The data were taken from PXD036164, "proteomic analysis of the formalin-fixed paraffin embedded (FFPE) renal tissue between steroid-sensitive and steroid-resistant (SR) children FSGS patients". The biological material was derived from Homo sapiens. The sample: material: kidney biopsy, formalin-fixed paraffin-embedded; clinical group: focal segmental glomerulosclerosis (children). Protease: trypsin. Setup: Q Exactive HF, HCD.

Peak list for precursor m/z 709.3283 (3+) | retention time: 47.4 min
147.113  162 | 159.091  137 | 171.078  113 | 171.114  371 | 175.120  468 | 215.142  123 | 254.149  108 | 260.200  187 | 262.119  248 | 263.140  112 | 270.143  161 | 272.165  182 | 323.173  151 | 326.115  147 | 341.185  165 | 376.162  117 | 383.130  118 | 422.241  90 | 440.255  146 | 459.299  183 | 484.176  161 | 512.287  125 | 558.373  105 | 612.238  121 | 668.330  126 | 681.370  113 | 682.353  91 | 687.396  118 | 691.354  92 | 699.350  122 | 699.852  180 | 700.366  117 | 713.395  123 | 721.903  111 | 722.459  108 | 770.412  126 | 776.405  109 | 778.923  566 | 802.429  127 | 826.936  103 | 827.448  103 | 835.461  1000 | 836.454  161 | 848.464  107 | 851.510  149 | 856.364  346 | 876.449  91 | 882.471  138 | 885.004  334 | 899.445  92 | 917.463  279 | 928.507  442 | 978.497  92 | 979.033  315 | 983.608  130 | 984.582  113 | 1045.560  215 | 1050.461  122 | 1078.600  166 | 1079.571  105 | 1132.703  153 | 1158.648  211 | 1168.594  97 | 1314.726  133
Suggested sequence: FNNWGGSLSLGHPFGATGC[+47.9847]R
Certainty: uncertain
Ions assigned: 159.091 = imm W; 175.120 = y1; 262.119 = b2; 326.115 = y2; 376.162 = b3; 383.130 = y3; 484.176 = y4; 612.238 = y6; 856.364 = y8; 1050.461 = y10